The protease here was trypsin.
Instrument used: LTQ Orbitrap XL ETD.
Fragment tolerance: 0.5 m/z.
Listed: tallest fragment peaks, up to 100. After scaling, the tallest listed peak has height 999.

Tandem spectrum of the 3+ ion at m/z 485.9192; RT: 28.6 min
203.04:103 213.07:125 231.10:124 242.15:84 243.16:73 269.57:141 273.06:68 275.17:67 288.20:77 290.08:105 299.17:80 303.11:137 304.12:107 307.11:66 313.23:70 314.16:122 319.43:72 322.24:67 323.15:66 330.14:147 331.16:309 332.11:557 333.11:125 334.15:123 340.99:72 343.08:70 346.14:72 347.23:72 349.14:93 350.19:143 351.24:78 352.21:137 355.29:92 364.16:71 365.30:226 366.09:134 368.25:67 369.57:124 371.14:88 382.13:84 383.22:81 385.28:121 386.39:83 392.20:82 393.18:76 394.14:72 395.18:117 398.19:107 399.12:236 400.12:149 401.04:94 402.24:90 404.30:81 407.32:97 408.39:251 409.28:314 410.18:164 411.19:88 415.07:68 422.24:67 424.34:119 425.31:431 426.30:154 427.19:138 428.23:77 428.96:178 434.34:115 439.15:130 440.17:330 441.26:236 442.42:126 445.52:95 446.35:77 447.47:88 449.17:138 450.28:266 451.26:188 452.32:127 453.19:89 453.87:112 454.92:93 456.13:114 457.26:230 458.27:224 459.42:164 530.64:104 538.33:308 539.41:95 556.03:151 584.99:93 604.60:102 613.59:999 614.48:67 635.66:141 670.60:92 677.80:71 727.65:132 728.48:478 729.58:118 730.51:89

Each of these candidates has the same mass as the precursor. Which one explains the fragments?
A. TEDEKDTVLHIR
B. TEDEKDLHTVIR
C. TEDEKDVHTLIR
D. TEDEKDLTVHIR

Option: A; peptide: TEDEKDTVLHIR. Number of matched b and y ions: 16 for A, 10 for B, 11 for C and 12 for D.

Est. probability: 0.99
Peaks accounted for: 288.20: y_2 +IR; 425.31: y_3 +H; 538.33: y_4 +L; 556.03: y_9 2+; 613.59: y_10 2+ +D; 409.28: y_10 3+; 677.80: y_11 2+ +E; 231.10: b_2 +TE; 346.14: b_3 +D; 584.99: b_10 2+; 426.30: y_3 iso1; 539.41: y_4 iso1